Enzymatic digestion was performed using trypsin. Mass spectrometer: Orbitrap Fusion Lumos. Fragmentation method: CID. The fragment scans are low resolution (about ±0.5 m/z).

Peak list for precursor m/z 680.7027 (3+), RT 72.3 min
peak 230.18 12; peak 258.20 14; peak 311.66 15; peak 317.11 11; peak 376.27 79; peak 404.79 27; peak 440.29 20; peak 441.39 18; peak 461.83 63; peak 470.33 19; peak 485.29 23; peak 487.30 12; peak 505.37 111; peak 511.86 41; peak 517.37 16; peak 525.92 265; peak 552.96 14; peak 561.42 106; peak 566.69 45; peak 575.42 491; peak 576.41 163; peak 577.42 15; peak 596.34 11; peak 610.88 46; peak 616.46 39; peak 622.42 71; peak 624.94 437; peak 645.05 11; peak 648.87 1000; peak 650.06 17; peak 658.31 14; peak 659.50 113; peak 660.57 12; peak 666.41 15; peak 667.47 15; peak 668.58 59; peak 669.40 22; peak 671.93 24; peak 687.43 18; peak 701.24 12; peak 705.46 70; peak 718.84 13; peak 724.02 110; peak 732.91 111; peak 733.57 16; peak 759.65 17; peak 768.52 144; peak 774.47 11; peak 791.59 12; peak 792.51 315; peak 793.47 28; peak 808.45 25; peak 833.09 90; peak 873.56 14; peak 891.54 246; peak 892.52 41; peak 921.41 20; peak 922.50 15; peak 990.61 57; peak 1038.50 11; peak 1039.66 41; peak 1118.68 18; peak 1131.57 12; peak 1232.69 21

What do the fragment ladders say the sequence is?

Charge 3+ and m/z 680.7027 put the neutral mass of the precursor at 2039.086 Da.

Take water plus a proton (19.018) as the start and read the y series from the C-terminus:
y1 376.27: +357.25 = K(+229.16)
y2 505.37: +129.10 = E
y3 576.41: +71.04 = A
y4 705.46: +129.05 = E
y5 792.51: +87.05 = S
y6 891.54: +99.03 = V
y7 990.61: +99.07 = V
y8 1118.68: +128.07 = Q
y9 1232.69: +114.01 = N
Gap between the last y ion and the whole peptide (MH+): 807.40 = unidentified residues

b ions, from the N-terminus, starting at a proton (1.007):
b 485.29: +484.28 = a gap that may be R + V, after taking off the terminal +229.16 (this step gives no order)
b 622.42: +137.13 = H
b 808.45: +186.03 = W

That gives [gap 484.28]HWNQVVSEAEK[+229.1629]; these steps do not settle the rest.

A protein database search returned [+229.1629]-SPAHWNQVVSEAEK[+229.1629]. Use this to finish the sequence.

484.28 Da is [+229.1629]-SPA, whose residues add up to 484.285.
Whole peptide: calculated 2039.084 Da, measured 2039.086.

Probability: 99%
Peak annotations: 376.27: y1, 404.79: b5++, 461.83: b6++, 485.29: b3, 505.37: y2, 525.92: b7++, 575.42: b8++, 576.41: y3, 577.42: y3 isotope, 622.42: b4, 624.94: b9++, 659.50: b10-H2O++, 668.58: b10++, 705.46: y4, 724.02: b11-H2O++, 732.91: b11++, 768.52: b12++, 792.51: y5, 793.47: y5 isotope, 808.45: b5, 833.09: b13++, 891.54: y6, 892.52: y6 isotope, 990.61: y7, 1118.68: y8, 1232.69: y9